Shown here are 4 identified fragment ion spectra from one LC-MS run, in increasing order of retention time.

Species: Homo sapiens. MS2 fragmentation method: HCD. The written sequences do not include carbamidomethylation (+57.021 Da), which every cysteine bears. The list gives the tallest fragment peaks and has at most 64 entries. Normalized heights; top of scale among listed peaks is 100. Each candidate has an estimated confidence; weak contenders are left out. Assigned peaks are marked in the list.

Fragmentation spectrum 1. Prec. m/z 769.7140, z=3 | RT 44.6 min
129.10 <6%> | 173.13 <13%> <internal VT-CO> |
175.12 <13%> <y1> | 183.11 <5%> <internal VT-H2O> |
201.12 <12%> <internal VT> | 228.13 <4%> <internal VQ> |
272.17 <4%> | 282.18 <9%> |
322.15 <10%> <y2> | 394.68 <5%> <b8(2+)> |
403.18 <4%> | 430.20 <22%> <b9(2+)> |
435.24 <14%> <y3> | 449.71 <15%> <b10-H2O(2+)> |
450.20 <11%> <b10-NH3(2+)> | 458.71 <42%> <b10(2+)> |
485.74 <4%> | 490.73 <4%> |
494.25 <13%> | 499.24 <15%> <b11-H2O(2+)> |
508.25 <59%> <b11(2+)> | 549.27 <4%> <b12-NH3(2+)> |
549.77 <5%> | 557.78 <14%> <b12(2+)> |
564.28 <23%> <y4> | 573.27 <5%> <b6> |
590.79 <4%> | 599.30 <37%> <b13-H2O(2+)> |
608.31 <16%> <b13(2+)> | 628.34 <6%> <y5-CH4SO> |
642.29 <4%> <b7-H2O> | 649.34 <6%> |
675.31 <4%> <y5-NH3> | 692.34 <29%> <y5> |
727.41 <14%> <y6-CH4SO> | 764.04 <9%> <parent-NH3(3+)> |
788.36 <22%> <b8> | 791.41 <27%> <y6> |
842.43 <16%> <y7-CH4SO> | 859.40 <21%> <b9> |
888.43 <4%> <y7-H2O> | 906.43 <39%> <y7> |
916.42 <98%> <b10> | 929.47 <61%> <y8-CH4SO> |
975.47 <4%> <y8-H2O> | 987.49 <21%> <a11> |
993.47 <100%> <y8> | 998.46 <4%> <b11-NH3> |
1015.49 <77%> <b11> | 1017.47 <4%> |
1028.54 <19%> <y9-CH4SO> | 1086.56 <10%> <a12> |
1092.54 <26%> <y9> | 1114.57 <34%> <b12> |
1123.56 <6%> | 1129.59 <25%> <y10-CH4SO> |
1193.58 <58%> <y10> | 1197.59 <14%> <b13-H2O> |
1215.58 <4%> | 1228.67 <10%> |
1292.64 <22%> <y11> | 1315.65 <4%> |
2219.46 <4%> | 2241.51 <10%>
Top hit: RQSGGSSQAGVVTVSDVQELM[Oxidation]R
Estimated confidence: secure, 99%
Theoretical neutral mass: 2306.1285 Da
Precursor mass error: -3.6 ppm
Intensity explained: 92%
Bond coverage: 15 of 21
Source protein: 26S proteasome non-ATPase regulatory subunit 9 (PSMD9, O00233)
Position in protein: 7-28
Observed mass: 2306.120 Da

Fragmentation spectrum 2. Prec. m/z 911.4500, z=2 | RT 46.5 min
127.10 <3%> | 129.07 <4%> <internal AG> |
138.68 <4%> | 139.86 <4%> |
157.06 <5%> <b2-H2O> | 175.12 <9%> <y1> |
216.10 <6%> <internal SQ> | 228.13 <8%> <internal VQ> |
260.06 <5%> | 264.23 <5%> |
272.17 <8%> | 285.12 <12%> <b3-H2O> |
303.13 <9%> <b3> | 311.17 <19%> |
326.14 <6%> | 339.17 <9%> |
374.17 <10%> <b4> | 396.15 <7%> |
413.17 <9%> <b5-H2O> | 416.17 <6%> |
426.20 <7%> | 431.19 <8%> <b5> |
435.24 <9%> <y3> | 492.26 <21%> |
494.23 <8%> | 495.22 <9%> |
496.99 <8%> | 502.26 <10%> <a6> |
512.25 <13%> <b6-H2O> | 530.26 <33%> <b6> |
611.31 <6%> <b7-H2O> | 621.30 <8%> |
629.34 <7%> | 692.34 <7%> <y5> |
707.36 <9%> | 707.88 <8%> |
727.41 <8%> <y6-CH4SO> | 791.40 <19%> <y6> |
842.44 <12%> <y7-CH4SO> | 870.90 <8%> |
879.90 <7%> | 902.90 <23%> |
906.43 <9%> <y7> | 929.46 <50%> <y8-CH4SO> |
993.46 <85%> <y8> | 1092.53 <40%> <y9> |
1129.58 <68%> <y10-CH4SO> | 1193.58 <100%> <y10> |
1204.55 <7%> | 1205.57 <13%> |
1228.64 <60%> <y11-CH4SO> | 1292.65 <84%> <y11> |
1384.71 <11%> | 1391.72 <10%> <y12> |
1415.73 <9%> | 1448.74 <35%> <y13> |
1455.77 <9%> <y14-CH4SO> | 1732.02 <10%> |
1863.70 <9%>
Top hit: SSQAGVVTVSDVQELM[Oxidation]R
Estimated confidence: secure, 99%
Theoretical neutral mass: 1820.8938 Da
Precursor mass error: -4.6 ppm
Intensity explained: 75%
Bond coverage: 12 of 16
Source protein: 26S proteasome non-ATPase regulatory subunit 9 (PSMD9, O00233)
Position in protein: 12-28
Observed mass: 1820.885 Da

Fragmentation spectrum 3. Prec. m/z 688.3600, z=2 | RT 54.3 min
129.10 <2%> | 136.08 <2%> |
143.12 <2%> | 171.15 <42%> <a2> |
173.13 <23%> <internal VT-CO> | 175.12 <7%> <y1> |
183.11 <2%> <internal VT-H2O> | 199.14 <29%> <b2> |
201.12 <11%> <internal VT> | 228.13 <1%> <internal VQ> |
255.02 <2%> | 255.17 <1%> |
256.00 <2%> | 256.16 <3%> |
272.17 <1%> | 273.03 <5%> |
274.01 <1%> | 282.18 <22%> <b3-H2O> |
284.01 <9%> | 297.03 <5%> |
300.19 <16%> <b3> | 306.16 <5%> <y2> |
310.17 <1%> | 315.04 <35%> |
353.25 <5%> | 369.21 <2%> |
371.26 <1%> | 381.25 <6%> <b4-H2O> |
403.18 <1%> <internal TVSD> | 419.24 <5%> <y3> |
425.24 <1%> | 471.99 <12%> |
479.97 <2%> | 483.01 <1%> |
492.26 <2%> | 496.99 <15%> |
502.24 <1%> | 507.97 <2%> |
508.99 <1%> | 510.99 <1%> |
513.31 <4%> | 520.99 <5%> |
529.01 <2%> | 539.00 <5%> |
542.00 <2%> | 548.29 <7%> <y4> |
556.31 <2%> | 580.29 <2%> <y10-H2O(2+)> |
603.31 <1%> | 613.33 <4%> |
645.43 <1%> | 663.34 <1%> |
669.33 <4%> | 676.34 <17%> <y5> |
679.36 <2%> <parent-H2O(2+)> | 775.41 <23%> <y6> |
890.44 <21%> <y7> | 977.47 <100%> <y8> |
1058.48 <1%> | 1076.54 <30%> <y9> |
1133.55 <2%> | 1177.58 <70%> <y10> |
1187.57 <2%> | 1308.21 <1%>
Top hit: VVTVSDVQELMR
Estimated confidence: probable, 90%
Theoretical neutral mass: 1374.7177 Da
Precursor mass error: -8.9 ppm
Intensity explained: 74%
Bond coverage: 10 of 11
Source protein: 26S proteasome non-ATPase regulatory subunit 9 (PSMD9, O00233)
Position in protein: 17-28
Observed mass: 1374.705 Da

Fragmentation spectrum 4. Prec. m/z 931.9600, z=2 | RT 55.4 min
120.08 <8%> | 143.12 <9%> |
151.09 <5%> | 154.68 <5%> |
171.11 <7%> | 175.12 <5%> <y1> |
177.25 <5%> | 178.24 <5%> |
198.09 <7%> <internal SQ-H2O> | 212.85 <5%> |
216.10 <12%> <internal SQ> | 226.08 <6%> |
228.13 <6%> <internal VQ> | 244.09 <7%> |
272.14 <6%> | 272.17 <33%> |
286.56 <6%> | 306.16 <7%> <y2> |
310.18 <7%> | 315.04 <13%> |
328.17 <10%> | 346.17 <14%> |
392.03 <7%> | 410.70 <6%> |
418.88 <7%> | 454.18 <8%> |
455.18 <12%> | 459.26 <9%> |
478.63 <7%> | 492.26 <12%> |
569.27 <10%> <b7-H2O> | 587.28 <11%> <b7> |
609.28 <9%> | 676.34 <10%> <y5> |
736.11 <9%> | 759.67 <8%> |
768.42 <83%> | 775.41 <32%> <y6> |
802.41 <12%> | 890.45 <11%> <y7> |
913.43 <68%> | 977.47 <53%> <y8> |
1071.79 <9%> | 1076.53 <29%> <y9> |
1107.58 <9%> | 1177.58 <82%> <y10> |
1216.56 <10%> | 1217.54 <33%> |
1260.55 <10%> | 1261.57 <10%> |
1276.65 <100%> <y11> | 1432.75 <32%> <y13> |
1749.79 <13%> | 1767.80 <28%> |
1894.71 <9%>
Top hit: GSSQAGVVTVSDVQELMR
Estimated confidence: secure, 99%
Theoretical neutral mass: 1861.9204 Da
Precursor mass error: -8.0 ppm
Intensity explained: 43%
Bond coverage: 10 of 17
Source protein: 26S proteasome non-ATPase regulatory subunit 9 (PSMD9, O00233)
Position in protein: 11-28
Observed mass: 1861.905 Da